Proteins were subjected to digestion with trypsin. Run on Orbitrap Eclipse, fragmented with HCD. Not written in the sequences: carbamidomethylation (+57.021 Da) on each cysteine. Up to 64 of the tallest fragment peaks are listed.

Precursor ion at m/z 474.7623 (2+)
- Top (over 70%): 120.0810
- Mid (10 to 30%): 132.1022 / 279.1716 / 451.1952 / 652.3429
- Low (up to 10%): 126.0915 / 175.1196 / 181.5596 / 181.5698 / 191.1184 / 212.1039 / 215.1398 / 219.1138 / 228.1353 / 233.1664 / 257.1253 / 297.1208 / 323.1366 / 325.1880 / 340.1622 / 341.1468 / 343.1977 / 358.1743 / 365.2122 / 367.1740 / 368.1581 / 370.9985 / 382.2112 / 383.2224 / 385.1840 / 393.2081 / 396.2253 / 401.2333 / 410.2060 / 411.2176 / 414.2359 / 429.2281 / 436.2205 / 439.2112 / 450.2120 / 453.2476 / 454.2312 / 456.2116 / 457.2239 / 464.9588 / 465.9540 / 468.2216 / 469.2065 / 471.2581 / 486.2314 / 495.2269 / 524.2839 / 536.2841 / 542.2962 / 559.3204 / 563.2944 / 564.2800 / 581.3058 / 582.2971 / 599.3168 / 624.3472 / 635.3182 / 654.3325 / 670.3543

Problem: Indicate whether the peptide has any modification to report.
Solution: No, nothing to report.

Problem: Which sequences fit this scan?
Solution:
- QQGATLAFL [0.99]

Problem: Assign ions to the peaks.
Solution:
132.1022 y1 +L
279.1716 y2 +F
257.1253 b2 +QQ
385.1840 b4 +GA
486.2314 b5 +T
599.3168 b6 +L
670.3543 b7 +A
297.1208 b3-NH3
367.1740 b4-H2O
368.1581 b4-NH3
468.2216 b5-H2O
469.2065 b5-NH3
581.3058 b6-H2O
652.3429 b7-H2O
191.1184 internal-AF-CO
215.1398 internal-TL
219.1138 internal-AF
343.1977 internal-GATL
358.1743 internal-QGAT
120.0810 F immonium

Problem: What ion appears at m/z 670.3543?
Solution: Ion: b7. m/z: 670.3543. Corresponds to the first 7 residues (QQGATLA), charge 1+.